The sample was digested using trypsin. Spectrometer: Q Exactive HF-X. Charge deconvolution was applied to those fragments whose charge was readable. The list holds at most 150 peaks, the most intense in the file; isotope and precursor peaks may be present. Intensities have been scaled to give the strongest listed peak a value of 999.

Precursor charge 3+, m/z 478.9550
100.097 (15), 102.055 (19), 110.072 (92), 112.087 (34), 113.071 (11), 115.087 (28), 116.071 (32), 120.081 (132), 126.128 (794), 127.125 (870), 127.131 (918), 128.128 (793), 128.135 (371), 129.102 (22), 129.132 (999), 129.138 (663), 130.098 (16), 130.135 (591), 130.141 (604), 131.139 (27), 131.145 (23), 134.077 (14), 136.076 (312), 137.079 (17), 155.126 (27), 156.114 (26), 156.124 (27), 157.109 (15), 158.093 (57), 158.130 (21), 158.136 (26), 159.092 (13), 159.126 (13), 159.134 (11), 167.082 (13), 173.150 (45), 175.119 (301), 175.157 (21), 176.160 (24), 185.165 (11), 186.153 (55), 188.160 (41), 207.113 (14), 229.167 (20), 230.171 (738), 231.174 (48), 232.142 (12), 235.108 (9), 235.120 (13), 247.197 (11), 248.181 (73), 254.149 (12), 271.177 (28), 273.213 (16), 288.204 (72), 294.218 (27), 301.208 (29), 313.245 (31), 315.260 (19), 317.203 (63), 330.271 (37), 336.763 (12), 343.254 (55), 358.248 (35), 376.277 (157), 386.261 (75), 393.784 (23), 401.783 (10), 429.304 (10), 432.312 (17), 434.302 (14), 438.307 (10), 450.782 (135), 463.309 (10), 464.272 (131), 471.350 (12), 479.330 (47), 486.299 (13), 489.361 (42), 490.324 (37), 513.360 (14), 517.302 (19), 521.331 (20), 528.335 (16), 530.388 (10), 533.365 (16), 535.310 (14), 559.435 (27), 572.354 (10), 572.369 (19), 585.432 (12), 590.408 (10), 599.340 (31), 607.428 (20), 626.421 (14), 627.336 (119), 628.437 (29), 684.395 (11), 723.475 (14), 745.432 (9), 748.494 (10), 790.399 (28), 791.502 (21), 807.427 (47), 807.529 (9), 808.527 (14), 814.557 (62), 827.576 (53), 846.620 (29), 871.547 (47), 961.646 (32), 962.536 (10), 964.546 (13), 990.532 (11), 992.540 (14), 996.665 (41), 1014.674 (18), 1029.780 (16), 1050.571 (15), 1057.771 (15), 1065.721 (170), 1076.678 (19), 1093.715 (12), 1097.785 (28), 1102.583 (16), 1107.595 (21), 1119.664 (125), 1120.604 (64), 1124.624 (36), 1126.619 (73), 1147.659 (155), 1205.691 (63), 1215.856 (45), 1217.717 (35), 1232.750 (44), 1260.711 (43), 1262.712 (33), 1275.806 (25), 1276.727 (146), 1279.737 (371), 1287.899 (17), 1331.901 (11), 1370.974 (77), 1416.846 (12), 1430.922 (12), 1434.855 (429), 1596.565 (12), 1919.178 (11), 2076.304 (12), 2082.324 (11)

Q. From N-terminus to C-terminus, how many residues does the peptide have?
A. Its length is 7 residues.

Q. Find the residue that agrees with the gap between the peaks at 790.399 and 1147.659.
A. Between the peaks lies a gap of 357.260, matching lysine (K) with a TMT 6/10/11-plex tag, for which the residue mass is 357.258.

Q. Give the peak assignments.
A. 175.119 y1 +R, 288.204 y2 +L, 808.527 y4 +YK[+229.1629], 486.299 y5²⁺ +Y, 317.203 b1 +[+229.1629]-S, 464.272 b2 +F, 627.336 b3 +Y, 790.399 b4 +Y, 1147.659 b5 +K[+229.1629], 157.109 y1-H2O, 158.093 y1-NH3, 271.177 y2-NH3, 628.437 y3-NH3, 791.502 y4-NH3, 599.340 a3, 1119.664 a5, 1434.855 p, 684.395 YYK[+229.1629] internal, 112.087 imm. R-NH3, 120.081 imm. F, 136.076 imm. Y, 230.171 whole tag, 126.128 reporter, 127.125 reporter, 127.131 reporter, 128.128 reporter, 128.135 reporter, 129.132 reporter, 129.138 reporter, 130.135 reporter, 130.141 reporter, 131.139 reporter, 131.145 reporter, 137.079 imm. Y M+1, 231.174 whole tag M+1

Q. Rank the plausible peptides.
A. [+229.1629]-SFYYK[+229.1629]LR
Confidence: 98%

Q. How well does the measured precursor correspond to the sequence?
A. Calculated m/z 478.9552 implies an error of -0.3 ppm.

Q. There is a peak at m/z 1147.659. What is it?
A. The peak at m/z 1147.659 comes from b5, that is, the first 5 residues (SFYYK), charge 1+.